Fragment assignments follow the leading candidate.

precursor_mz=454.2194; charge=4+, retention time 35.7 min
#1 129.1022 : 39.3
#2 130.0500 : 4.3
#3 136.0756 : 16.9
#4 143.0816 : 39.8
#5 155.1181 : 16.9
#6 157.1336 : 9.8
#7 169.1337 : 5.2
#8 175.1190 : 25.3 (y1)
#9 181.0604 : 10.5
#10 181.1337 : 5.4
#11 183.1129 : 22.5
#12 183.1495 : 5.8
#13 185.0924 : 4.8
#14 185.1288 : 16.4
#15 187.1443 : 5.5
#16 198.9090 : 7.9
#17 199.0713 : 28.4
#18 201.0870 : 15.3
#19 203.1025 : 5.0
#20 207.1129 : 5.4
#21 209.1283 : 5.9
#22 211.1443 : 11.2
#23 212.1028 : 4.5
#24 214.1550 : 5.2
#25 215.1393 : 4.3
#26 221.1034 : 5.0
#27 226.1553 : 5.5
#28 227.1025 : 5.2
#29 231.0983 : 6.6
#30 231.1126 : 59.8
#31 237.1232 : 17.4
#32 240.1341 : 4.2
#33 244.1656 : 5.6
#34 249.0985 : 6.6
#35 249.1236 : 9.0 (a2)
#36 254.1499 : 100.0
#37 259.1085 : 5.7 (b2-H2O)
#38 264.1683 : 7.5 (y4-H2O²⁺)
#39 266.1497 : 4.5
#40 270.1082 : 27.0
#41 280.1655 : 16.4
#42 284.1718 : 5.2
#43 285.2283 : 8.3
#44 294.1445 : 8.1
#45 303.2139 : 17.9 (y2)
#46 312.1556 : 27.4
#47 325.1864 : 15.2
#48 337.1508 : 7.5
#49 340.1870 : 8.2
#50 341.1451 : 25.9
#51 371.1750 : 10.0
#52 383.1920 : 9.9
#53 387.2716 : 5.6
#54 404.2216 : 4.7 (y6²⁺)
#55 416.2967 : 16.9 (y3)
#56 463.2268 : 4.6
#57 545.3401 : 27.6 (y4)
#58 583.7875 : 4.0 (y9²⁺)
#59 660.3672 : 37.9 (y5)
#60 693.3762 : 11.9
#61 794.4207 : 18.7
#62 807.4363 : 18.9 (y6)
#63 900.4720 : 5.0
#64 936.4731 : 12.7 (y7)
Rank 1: EFNEKTEEFDELKR (prob. 99%)
Modified residues: none
Calculated mass: 1812.8530 Da
Error: -2.5 ppm
Explained intensity: 20%
Backbone bonds with an ion: 8 of 13
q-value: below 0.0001
Protein match: Paramyosin (A0A3Q0KEE5)
Position in protein: 297-310
Protein's organism: Schistosoma mansoni
Measured neutral mass: 1812.848 Da
Order not shown by the fragments: E1-K5, T6-E7

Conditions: Material from Schistosoma mansoni was analysed. Recorded for this sample: material: esophageal fragment; time: adult, 45 days after mouse infection. The protease here was trypsin.